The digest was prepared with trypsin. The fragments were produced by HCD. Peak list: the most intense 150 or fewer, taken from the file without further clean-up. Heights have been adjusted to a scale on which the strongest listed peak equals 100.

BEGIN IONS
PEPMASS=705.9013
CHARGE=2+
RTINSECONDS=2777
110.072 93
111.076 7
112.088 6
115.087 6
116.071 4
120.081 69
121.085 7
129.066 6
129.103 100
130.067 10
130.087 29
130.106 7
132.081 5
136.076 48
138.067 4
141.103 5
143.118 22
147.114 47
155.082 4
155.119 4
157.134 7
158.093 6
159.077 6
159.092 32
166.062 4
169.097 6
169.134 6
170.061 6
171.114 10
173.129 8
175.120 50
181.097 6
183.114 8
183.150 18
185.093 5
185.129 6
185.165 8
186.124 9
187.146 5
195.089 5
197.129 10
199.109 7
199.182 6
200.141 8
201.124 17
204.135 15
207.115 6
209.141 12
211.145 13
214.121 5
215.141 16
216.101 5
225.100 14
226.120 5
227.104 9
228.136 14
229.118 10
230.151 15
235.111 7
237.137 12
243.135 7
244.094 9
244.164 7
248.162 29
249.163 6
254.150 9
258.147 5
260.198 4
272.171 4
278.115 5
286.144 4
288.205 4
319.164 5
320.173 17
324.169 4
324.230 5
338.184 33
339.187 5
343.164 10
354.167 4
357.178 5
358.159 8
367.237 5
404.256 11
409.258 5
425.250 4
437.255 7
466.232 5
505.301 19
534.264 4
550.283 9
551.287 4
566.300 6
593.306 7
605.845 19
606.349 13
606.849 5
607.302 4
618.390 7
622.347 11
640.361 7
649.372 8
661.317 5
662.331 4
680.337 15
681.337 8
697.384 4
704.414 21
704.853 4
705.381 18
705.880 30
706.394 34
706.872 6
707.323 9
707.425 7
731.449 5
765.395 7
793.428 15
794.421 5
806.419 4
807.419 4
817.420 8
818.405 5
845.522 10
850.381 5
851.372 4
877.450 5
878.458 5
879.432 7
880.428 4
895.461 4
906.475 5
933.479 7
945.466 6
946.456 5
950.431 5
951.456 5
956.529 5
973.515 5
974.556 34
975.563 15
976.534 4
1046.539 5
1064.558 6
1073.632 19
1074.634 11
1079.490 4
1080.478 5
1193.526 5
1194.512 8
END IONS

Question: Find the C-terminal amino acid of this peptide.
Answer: Lysine, K.

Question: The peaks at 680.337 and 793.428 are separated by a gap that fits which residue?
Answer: The gap equals 113.091 and corresponds to leucine or isoleucine (L/I), which has a residue mass of 113.084.

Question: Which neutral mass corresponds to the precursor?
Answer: Mass (neutral) 1409.788 Da, computed as (m/z − 1.00728) × 2.

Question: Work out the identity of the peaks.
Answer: y1 +K (147.11), y2 +T (248.16), y4 +GV (404.26), y5 +T (505.30), y6 +I (618.39), y8 +NL (845.52), y9 +E (974.56), y10 +V (1073.63), y11²⁺ +H (605.85), y12²⁺ +S (649.37), b2 +LS (201.12), b3 +H (338.18), b4 +V (437.26), b5 +E (566.30), b6 +N (680.34), b7 +L (793.43), b10 +ITG (1064.56), y1-H2O (129.10), y1-NH3 (130.09), y2-H2O (230.15), y9-H2O (956.53), y12-H2O²⁺ (640.36), b2-H2O (183.11), b3-H2O (320.17), b6-H2O (662.33), a2 (173.13), a4 (409.26), parent-NH3²⁺ (697.38), int. TGV (258.15), int. SHV (324.17), int. VEN (343.16), int. ENL (357.18), imm. H (110.07), imm. H iso1 (111.08), y1-H2O iso1 (130.11), y2 iso1 (249.16), b3 iso1 (339.19), y11²⁺ iso1 (606.35), y11²⁺ iso2 (606.85), b6 iso1 (681.34), y9 iso1 (975.56), y10 iso1 (1074.63)

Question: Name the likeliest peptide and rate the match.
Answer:
1) LSHVENLITGVTK - 99%